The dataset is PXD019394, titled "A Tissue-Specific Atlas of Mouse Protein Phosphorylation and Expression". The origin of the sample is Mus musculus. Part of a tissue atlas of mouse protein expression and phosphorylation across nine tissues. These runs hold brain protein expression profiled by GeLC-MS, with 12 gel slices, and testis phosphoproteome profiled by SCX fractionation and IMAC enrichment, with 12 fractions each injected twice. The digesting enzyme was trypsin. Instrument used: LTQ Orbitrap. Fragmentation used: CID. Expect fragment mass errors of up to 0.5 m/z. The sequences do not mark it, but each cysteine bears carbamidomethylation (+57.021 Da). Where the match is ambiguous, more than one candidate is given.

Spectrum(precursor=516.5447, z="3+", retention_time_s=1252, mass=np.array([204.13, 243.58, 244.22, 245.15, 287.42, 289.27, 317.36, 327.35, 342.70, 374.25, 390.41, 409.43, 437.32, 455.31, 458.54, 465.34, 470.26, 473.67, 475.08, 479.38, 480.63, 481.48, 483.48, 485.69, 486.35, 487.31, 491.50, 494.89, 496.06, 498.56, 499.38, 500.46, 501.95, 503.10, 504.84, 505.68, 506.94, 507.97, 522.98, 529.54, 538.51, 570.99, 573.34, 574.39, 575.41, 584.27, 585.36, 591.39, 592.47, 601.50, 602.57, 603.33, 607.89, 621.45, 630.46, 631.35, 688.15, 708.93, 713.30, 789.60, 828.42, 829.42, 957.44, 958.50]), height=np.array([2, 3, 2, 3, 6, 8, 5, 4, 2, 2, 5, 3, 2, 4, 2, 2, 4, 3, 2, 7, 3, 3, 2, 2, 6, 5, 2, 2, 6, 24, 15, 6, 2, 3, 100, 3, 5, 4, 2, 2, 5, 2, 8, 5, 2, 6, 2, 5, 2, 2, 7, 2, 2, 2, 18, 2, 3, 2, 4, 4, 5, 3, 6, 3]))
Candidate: GPGDGAEEDESNTGGR
P(correct): 99%
Next best: n/a
Modified residues: none; Molecular formula: C58H90N20O30; Calculated mass: 1546.6132 Da; Precursor error: -0.6 ppm; Intensity explained: 26%; Backbone bonds with an ion: 8 of 15; Taxon: Mus musculus; Stretches of unproven order: G1-D4, G5-A6, S11-N12, G14-R16
Assigned peaks:
b13++: 630.46
y6-H2O: 573.34
y3: 289.27
b10++: 479.38
b10: 957.44
b7: 584.27
y5-H2O: 486.35
y6: 591.39
b9: 828.42
y4: 390.41
b6: 455.31
b8: 713.30
b4: 327.35
b9 13C: 829.42
b10 13C: 958.50
y6 13C: 592.47
b7 13C: 585.36